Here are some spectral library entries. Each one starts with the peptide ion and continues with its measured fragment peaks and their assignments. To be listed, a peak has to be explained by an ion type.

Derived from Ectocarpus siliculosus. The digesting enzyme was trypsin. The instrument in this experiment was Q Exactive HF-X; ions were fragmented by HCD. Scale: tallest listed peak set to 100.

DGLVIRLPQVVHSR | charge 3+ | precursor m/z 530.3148
110.072:5 [imm H]
173.056:9 [b2]
175.119:23 [y1]
258.144:13 [a3]
286.140:28 [b3]
399.210:15 [y3]
498.278:15 [y4]
546.328:12 [b10(2+)]
594.354:6 [y10-NH3(2+)]
597.347:10 [y5]
602.867:76 [y10(2+)]
643.890:11 [y11-NH3(2+)]
652.402:100 [y11(2+)]
708.948:8 [y12(2+)]
709.447:8 [y12(2+) iso1]
822.458:7 [y7]
Probability correct: 99%

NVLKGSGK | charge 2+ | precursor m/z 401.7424
72.082:25 [imm V]
84.082:32 [imm K-NH3]
86.097:13 [imm L/I]
87.056:7 [a1]
101.107:3 [imm K]
129.103:46 [y1-H2O]
130.087:8 [y1-NH3]
147.113:15 [y1]
186.124:100 [a2]
197.091:3 [b2-NH3]
204.134:7 [y2]
214.119:31 [b2]
291.165:5 [y3]
295.184:4 [y6(2+)]
300.176:3 [b6(2+)]
327.200:4 [b3]
330.174:4 [y4-H2O]
344.721:10 [y7(2+)]
348.189:26 [y4]
476.284:18 [y5]
589.368:38 [y6]
Probability correct: 99%

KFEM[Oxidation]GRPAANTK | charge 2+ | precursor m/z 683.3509
101.108:4 [a1]
120.081:2 [imm F]
129.103:33 [y1-H2O]
130.086:3 [y1-NH3]
147.113:6 [y1]
230.151:3 [y2-H2O]
248.160:7 [y2]
276.172:5 [b2]
362.202:4 [y3]
377.221:2 [a3]
405.213:4 [b3]
513.768:2 [y10-CH4SO(2+)]
545.769:4 [y10(2+)]
559.775:5 [b10(2+)]
587.307:11 [y11-CH4SO(2+)]
601.335:5 [y6]
610.297:7 [b11(2+)]
619.308:29 [y11(2+)]
651.353:100 [precursor-CH4SO(2+)]
674.344:16 [precursor-H2O(2+)]
674.841:26 [precursor-NH3(2+)]
701.376:2 [b6-CH4SO]
765.367:3 [b6]
814.446:4 [y8]
897.492:3 [y9-CH4SO]
961.482:4 [y9]
1026.538:7 [y10-CH4SO]
1073.512:2 [y10-NH3]
1090.532:7 [y10]
1118.562:2 [b10]
1237.594:7 [y11]
Probability correct: 99%